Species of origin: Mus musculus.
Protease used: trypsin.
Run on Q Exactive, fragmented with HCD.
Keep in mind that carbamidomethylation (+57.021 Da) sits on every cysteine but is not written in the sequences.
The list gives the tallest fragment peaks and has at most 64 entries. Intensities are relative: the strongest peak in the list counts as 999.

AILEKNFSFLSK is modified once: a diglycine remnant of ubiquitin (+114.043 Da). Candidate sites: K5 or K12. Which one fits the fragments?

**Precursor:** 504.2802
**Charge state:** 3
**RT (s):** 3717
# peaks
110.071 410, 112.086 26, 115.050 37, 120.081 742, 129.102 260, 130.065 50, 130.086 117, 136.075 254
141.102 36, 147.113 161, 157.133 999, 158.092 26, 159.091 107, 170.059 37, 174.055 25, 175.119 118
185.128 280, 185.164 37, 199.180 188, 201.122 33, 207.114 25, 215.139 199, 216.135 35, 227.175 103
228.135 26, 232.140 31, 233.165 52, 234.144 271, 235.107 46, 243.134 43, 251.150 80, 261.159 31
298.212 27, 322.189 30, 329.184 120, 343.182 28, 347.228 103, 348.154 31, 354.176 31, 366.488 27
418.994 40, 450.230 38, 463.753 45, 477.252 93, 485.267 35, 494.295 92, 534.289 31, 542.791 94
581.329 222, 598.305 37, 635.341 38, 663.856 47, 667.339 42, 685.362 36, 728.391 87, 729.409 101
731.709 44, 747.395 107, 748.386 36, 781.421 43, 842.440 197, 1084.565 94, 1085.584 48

Site = K5; peptide = AILEK[GG]NFSFLSK. Judged by y1 at 147.113, y2 at 234.144 and y5 at 581.329, the fit is to K5 and not to K12.

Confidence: 99%
Assigned peaks: 157.133 -> a2; 120.081 -> immonium F; 185.128 -> b2; 234.144 -> y2; 129.102 -> y1-18; 581.329 -> y5; 215.139 -> internal LE-28; 842.440 -> y7; 199.180 -> internal IL-28; 147.113 -> y1; 130.086 -> y1-17; 227.175 -> internal IL; 347.228 -> y3; 542.791 -> y8^2+; 1084.565 -> y8; 494.295 -> y4; 728.391 -> y6; 233.165 -> internal FL-28; 663.856 -> y10^2+; 235.107 -> internal FS; 243.134 -> internal LE; 598.305 -> y9-18^2+; 216.135 -> y2-18; 485.267 -> internal LEK[GG]; 201.122 -> internal LS; 261.159 -> internal FL; 298.212 -> b3; 207.114 -> internal FS-28